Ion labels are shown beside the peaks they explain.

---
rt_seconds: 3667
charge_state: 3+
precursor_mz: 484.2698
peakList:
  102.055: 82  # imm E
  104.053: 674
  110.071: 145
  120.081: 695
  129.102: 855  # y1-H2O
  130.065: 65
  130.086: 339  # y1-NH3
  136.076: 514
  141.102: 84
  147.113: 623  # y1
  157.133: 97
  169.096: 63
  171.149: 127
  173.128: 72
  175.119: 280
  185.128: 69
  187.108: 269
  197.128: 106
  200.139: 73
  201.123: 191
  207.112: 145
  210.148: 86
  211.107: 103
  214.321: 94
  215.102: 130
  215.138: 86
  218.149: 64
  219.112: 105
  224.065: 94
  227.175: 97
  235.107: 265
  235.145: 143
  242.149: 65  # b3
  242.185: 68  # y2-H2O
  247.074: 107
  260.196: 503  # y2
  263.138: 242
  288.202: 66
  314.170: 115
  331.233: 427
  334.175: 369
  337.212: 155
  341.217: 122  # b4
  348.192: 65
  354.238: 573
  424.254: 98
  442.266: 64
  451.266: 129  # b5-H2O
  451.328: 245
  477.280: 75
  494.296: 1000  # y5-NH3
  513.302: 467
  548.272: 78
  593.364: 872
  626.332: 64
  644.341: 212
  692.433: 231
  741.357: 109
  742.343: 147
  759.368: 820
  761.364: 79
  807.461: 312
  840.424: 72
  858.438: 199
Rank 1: AGIVQEDVQPPGLK (highly likely, 90%)
PTMs: none
Calculated mass: 1449.7827 Da
Mass error: +3.3 ppm
Explained intensity: 25%
From protein: Small integral membrane protein 20 (Smim20, D3Z7Q2)
Location: 47-60
Organism: Mus musculus

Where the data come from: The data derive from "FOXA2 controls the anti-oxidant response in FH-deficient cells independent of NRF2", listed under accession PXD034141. Material from Mus musculus was analysed. Conditions of this sample: strain: Fh1-/- clone 1 cell line; material: cells; genotype: Fh1 knockout; time: 48 hours culture; extract: RIME immunoprecipitation, on-bead tryptic digest. enzyme=trypsin. Fragmentation by HCD; spectra measured on Q Exactive HF.